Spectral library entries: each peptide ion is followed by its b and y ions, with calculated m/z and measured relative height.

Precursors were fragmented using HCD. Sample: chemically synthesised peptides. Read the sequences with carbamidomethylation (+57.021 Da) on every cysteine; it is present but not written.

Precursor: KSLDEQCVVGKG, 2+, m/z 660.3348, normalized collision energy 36
204.134 48 y2
216.134 11 b2
261.156 100 y3
329.218 9 b3
351.177 7 b6++
360.224 38 y4
431.192 9 b7++
444.245 23 b4
459.293 11 y5
573.288 16 b5
619.323 14 y6
701.346 33 b6
747.382 8 y7
861.377 44 b7
876.424 11 y8
960.445 46 b8
991.451 19 y9
1059.514 25 b9
1104.535 12 y10
1116.535 7 b10
1191.567 23 y11

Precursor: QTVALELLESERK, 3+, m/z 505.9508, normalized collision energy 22
147.113 1 y1
152.111 1 y2++
230.114 5 b2
260.148 1 y4++
303.214 3 y2
324.669 2 y5++
329.182 1 b3
381.211 4 y6++
400.219 1 b4
432.257 1 y3
437.753 8 y7++
502.275 40 y8++
513.303 1 b5
519.289 6 y4
558.817 55 y9++
594.335 100 y10++
643.869 41 y11++
648.331 8 y5
685.370 1 b12++
694.393 9 y12++
755.430 1 b7
761.415 4 y6
874.499 1 y7
1003.542 1 y8

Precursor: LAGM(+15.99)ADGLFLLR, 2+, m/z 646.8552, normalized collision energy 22
175.119 21 y1
185.128 34 b2
242.150 13 b3
288.203 22 y2
389.185 36 b4
401.287 28 y3
460.222 19 b5
526.284 17 y9++
548.355 42 y4
554.795 100 y10++
575.249 19 b6
590.313 47 y11++
632.271 5 b7
661.440 8 y5
718.461 39 y6
745.355 13 b8
833.488 51 y7
892.423 9 b9
904.525 75 y8
1005.507 8 b10
1051.560 7 y9
1108.582 48 y10
1118.591 7 b11
1179.619 7 y11

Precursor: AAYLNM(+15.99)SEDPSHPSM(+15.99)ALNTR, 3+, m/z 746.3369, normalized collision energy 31
143.081 11 b2
175.119 10 y1
276.167 5 y2
306.145 80 b3
390.210 7 y3
419.229 6 b4
453.229 19 y8++
503.294 4 y4
521.759 17 y9++
533.272 6 b5
565.275 4 y10++
574.331 7 y5
613.801 100 y11++
671.314 25 y12++
680.307 2 b6
721.366 4 y6
735.836 16 y13++
779.352 50 y14++
808.398 10 y7
852.869 22 y15++
905.451 98 y8
909.891 46 y16++
966.433 16 y17++
1042.510 7 y9
1047.965 2 y18++
1129.542 4 y10
1226.595 23 y11
1341.622 3 y12
1557.696 2 y14

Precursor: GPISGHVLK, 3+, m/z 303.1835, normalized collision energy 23
147.113 20 y1
155.081 33 b2
180.136 1 y3++
248.666 11 y4++
260.197 10 y2
268.166 2 b3
275.143 1 b6++
277.176 9 y5++
320.692 58 y6++
324.677 1 b7++
355.198 1 b4
359.265 13 y3
377.235 26 y7++
412.219 1 b5
425.761 2 y8++
496.324 6 y4
549.278 1 b6
553.346 26 y5
640.378 100 y6
753.462 3 y7

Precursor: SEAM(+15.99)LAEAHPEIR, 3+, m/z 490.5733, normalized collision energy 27
175.119 11 y1
217.082 64 b2
257.653 7 y4++
288.119 15 b3
288.203 15 y2
326.182 5 y5++
361.701 11 y6++
426.222 11 y7++
435.154 7 b4
461.741 50 y8++
478.711 1 b9++
514.298 49 y4
518.283 66 y9++
548.238 2 b5
591.800 36 y10++
627.319 100 y11++
651.357 13 y5
691.840 4 y12++
722.394 9 y6
819.355 1 b8
851.437 10 y7
922.474 10 y8
1035.558 5 y9

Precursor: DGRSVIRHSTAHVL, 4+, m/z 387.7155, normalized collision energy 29
132.102 20 y1
173.056 1 b2
231.170 9 y2
270.661 1 y5++
307.839 5 b8+++
314.177 1 y6++
314.674 1 b6++
329.157 3 b3
336.849 1 b9+++
368.229 3 y3
370.532 1 b10+++
392.725 17 b7++
416.189 4 b4
439.266 7 y4
439.897 15 b12+++
459.269 1 y12+++
460.757 3 y8++
461.254 14 b8++
472.920 4 b13+++
478.276 4 y13+++
504.770 3 b9++
515.257 4 b5
517.299 6 y9++
540.314 3 y5
555.294 16 b10++
590.813 100 b11++
627.346 2 y6
628.341 3 b6
659.342 25 b12++
784.442 3 b7